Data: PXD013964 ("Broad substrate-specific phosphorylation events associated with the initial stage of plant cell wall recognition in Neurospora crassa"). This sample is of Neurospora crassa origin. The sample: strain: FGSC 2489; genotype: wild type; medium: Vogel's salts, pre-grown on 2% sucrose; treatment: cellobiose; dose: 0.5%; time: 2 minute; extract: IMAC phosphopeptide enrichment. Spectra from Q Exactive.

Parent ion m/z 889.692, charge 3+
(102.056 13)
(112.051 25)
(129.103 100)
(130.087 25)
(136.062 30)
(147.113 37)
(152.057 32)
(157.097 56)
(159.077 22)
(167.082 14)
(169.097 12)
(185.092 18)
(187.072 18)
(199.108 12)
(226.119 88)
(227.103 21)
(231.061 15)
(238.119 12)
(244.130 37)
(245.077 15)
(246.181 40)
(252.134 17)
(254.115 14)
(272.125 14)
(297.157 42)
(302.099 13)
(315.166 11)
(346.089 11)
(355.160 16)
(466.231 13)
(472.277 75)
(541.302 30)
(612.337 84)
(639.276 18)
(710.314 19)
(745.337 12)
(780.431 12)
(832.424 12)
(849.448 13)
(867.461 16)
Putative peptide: unknown
Observed mass: 2666.054 Da